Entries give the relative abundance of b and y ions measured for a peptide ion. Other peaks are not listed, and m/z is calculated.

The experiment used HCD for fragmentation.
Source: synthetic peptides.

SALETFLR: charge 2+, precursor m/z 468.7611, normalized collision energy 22
MZ 665.362, y 100, id y5
MZ 778.446, y 90, id y6
MZ 536.319, y 79, id y4
MZ 389.727, y 62, id y6^2+
MZ 159.076, y 49, id b2
MZ 272.160, y 31, id b3
MZ 435.271, y 16, id y3
MZ 401.203, y 12, id b4
MZ 175.119, y 7, id y1
MZ 288.203, y 5, id y2
MZ 425.245, y 5, id y7^2+
MZ 502.251, y 3, id b5
MZ 849.483, y 3, id y7

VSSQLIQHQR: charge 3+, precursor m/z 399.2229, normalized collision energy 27
MZ 548.797, y 100, id y9^2+
MZ 568.295, y 83, id y4
MZ 681.379, y 61, id y5
MZ 505.281, y 51, id y8^2+
MZ 440.236, y 44, id y3
MZ 794.463, y 43, id y6
MZ 303.178, y 24, id y2
MZ 397.735, y 23, id y6^2+
MZ 187.108, y 20, id b2
MZ 175.119, y 14, id y1
MZ 461.764, y 13, id y7^2+
MZ 341.193, y 8, id y5^2+
MZ 922.522, y 6, id y7
MZ 284.651, y 3, id y4^2+
MZ 220.622, y 2, id y3^2+
MZ 402.198, y 1, id b4
MZ 515.282, y 1, id b5

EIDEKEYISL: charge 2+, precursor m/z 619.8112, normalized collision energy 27
MZ 219.134, y 100, id y2
MZ 996.488, y 34, id y8
MZ 132.102, y 26, id y1
MZ 1020.488, y 24, id b8
MZ 907.404, y 21, id b7
MZ 243.134, y 10, id b2
MZ 752.419, y 6, id y6
MZ 881.461, y 6, id y7
MZ 332.218, y 4, id y3
MZ 744.341, y 4, id b6
MZ 1107.520, y 4, id b9
MZ 615.298, y 3, id b5
MZ 487.203, y 2, id b4
MZ 554.264, y 2, id b9^2+

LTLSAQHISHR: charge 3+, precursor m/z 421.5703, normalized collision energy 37
MZ 399.210, y 100, id y3
MZ 649.353, y 92, id y5
MZ 512.294, y 85, id y4
MZ 175.119, y 67, id y1
MZ 935.481, y 48, id y8
MZ 325.180, y 39, id y5^2+
MZ 215.139, y 37, id b2
MZ 468.244, y 32, id y8^2+
MZ 777.411, y 26, id y6
MZ 848.449, y 21, id y7
MZ 312.178, y 19, id y2
MZ 424.728, y 12, id y7^2+
MZ 524.786, y 7, id y9^2+
MZ 389.209, y 4, id y6^2+
MZ 575.310, y 3, id y10^2+

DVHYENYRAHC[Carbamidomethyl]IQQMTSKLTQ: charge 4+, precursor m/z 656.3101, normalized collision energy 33
MZ 147.076, y 100, id y1
MZ 723.304, y 76, id b11^2+
MZ 352.162, y 70, id b3
MZ 643.289, y 58, id b10^2+
MZ 677.383, y 50, id y6
MZ 248.124, y 46, id y2
MZ 562.920, y 34, id b13^3+
MZ 482.539, y 33, id b11^3+
MZ 576.335, y 31, id y5
MZ 779.846, y 29, id b12^2+
MZ 843.876, y 27, id b13^2+
MZ 808.423, y 23, id y7
MZ 605.606, y 19, id b14^3+
MZ 644.267, y 17, id b5
MZ 489.303, y 16, id y4
MZ 907.905, y 14, id b14^2+
MZ 515.225, y 13, id b4
MZ 215.103, y 9, id b2
MZ 520.233, y 9, id b12^3+
MZ 936.482, y 9, id y8
MZ 574.760, y 7, id b9^2+
MZ 361.208, y 6, id y3
MZ 429.195, y 6, id b10^3+
MZ 773.379, y 6, id y13^2+
MZ 539.241, y 5, id b8^2+
MZ 792.372, y 4, id b19^3+
MZ 1067.465, y 4, id b17^2+
MZ 339.195, y 3, id y6^2+
MZ 803.379, y 3, id y19^3+
MZ 1064.541, y 3, id y9
MZ 1077.475, y 3, id b8
MZ 1148.512, y 3, id b9
MZ 404.715, y 2, id y7^2+

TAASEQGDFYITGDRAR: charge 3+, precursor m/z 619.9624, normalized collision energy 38
MZ 173.092, y 100, id b2
MZ 549.788, y 96, id y9^2+
MZ 635.812, y 43, id y11^2+
MZ 807.879, y 38, id y14^2+
MZ 402.257, y 32, id y3
MZ 699.842, y 32, id y12^2+
MZ 843.398, y 31, id y15^2+
MZ 175.119, y 21, id y1
MZ 764.363, y 18, id y13^2+
MZ 246.156, y 16, id y2
MZ 244.129, y 15, id b3
MZ 476.254, y 14, id y8^2+
MZ 394.722, y 12, id y7^2+
MZ 675.353, y 12, id y6
MZ 607.302, y 9, id y10^2+
MZ 201.632, y 8, id y3^2+
MZ 338.180, y 6, id y6^2+
MZ 788.437, y 6, id y7
MZ 574.306, y 5, id y5
MZ 878.916, y 3, id y16^2+
MZ 951.501, y 2, id y8
MZ 1098.569, y 2, id y9
MZ 287.656, y 1, id y5^2+
MZ 331.161, y 1, id b4
MZ 1270.617, y 1, id y11

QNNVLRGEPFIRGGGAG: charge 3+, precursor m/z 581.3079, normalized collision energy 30
MZ 643.852, y 100, id y13^2+
MZ 831.447, y 97, id y9
MZ 416.227, y 80, id y9^2+
MZ 750.408, y 77, id y15^2+
MZ 587.326, y 60, id y7
MZ 807.429, y 50, id y16^2+
MZ 693.386, y 43, id y14^2+
MZ 734.394, y 30, id y8
MZ 243.109, y 13, id b2
MZ 363.206, y 13, id b6^2+
MZ 474.242, y 13, id y6
MZ 147.076, y 10, id y2
MZ 569.304, y 10, id b5
MZ 634.841, y 10, id b11^2+
MZ 911.469, y 10, id b8
MZ 1017.511, y 10, id y11
MZ 357.152, y 7, id b3
MZ 578.299, y 3, id b10^2+
MZ 798.424, y 3, id b15^2+

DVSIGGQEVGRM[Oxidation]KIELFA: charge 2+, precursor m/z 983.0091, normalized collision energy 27
MZ 938.485, y 100, id b17^2+
MZ 864.951, y 79, id b16^2+
MZ 743.888, y 68, id b14^2+
MZ 808.409, y 53, id b15^2+
MZ 302.135, y 37, id b3
MZ 925.496, y 37, id y17^2+
MZ 875.961, y 26, id y16^2+
MZ 775.903, y 21, id y14^2+
MZ 215.103, y 16, id b2
MZ 687.346, y 16, id b13^2+
MZ 747.393, y 16, id y13^2+
MZ 1179.655, y 16, id y10
MZ 237.123, y 11, id y2
MZ 472.240, y 11, id b5
MZ 786.363, y 11, id b8
MZ 832.445, y 11, id y15^2+
MZ 1080.587, y 11, id y9

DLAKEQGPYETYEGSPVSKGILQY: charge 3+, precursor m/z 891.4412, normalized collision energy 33
MZ 229.118, y 100, id b2
MZ 182.081, y 72, id y1
MZ 1004.578, y 72, id y9
MZ 685.352, y 70, id b6
MZ 310.140, y 61, id y2
MZ 742.373, y 56, id b7
MZ 1125.550, y 54, id b21^2+
MZ 808.456, y 44, id y7
MZ 557.293, y 40, id b5
MZ 300.155, y 33, id b3
MZ 1148.631, y 32, id y11
MZ 721.424, y 28, id y6
MZ 1131.532, y 26, id b10
MZ 1002.489, y 23, id b9
MZ 502.792, y 21, id y9^2+
MZ 1069.008, y 21, id b20^2+
MZ 423.224, y 19, id y3
MZ 1232.579, y 19, id b11
MZ 566.269, y 14, id b10^2+
MZ 616.793, y 14, id b11^2+
MZ 1277.674, y 12, id y12
MZ 428.250, y 11, id b4
MZ 1091.609, y 11, id y10
MZ 420.217, y 9, id b8^2+
MZ 907.525, y 9, id y8
MZ 501.748, y 5, id b9^2+

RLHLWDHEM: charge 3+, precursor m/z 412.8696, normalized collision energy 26
MZ 407.251, y 100, id b3
MZ 479.754, y 62, id b7^2+
MZ 717.266, y 49, id y5
MZ 821.442, y 47, id b6
MZ 204.129, y 27, id b3^2+
MZ 150.058, y 25, id y1
MZ 544.275, y 25, id b8^2+
MZ 531.187, y 22, id y4
MZ 411.224, y 18, id b6^2+
MZ 415.679, y 16, id y6^2+
MZ 520.335, y 15, id b4
MZ 416.160, y 14, id y3
MZ 830.350, y 12, id y6
MZ 270.192, y 10, id b2
MZ 260.671, y 6, id b4^2+
MZ 706.415, y 6, id b5
MZ 279.101, y 4, id y2
MZ 353.711, y 3, id b5^2+

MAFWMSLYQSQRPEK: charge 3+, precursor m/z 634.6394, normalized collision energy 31
MZ 683.843, y 100, id y11^2+
MZ 203.085, y 66, id b2
MZ 776.882, y 60, id y12^2+
MZ 618.323, y 54, id y10^2+
MZ 850.417, y 47, id y13^2+
MZ 1035.522, y 47, id y8
MZ 744.400, y 41, id y6
MZ 872.458, y 41, id y7
MZ 885.935, y 32, id y14^2+
MZ 1235.638, y 31, id y10
MZ 350.153, y 27, id b3
MZ 373.208, y 23, id y3
MZ 147.113, y 22, id y1
MZ 518.265, y 17, id y8^2+
MZ 1366.678, y 17, id y11
MZ 529.309, y 13, id y4
MZ 574.807, y 13, id y9^2+
MZ 1148.606, y 13, id y9
MZ 657.368, y 12, id y5
MZ 536.233, y 6, id b4
MZ 436.733, y 3, id y7^2+
MZ 329.188, y 2, id y5^2+
MZ 1552.758, y 2, id y12

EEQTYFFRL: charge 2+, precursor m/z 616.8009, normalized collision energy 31
MZ 582.340, y 100, id y4
MZ 745.403, y 72, id y5
MZ 846.451, y 65, id y6
MZ 435.271, y 43, id y3
MZ 974.509, y 29, id y7
MZ 288.203, y 19, id y2
MZ 259.092, y 11, id b2
MZ 387.151, y 6, id b3
MZ 488.199, y 4, id b4
MZ 132.102, y 1, id y1

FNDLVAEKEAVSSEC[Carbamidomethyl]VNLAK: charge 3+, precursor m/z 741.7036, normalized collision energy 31
MZ 1007.483, y 100, id y9
MZ 377.146, y 90, id b3
MZ 262.119, y 41, id b2
MZ 920.451, y 37, id y8
MZ 704.376, y 36, id y6
MZ 445.277, y 30, id y4
MZ 1106.551, y 27, id y10
MZ 833.419, y 26, id y7
MZ 1117.552, y 24, id b10
MZ 218.150, y 23, id y2
MZ 817.906, y 23, id y15^2+
MZ 867.441, y 21, id y16^2+
MZ 1177.588, y 20, id y11
MZ 147.113, y 19, id y1
MZ 1306.631, y 18, id y12
MZ 490.230, y 17, id b4
MZ 717.867, y 17, id y13^2+
MZ 544.345, y 13, id y5
MZ 981.496, y 13, id y18^2+
MZ 1038.999, y 10, id b19^2+
MZ 1216.621, y 8, id b11
MZ 331.234, y 7, id y3
MZ 1046.515, y 7, id b9
MZ 923.983, y 6, id y17^2+
MZ 1038.518, y 6, id y19^2+
MZ 460.729, y 5, id y8^2+
MZ 523.761, y 5, id b9^2+
MZ 589.298, y 5, id b5
MZ 782.388, y 5, id y14^2+
MZ 417.213, y 4, id y7^2+
MZ 789.378, y 4, id b7
MZ 1434.726, y 4, id y13

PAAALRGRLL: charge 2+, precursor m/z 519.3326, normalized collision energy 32
MZ 397.243, y 100, id b8^2+
MZ 169.097, y 94, id b2
MZ 240.134, y 62, id b3
MZ 132.102, y 38, id y1
MZ 458.309, y 36, id y4
MZ 311.171, y 30, id b4
MZ 453.785, y 26, id b9^2+
MZ 435.288, y 25, id y8^2+
MZ 424.255, y 12, id b5
MZ 470.806, y 12, id y9^2+
MZ 399.769, y 10, id y7^2+
MZ 580.357, y 10, id b6
MZ 798.531, y 10, id y7
MZ 940.605, y 10, id y9
MZ 245.186, y 9, id y2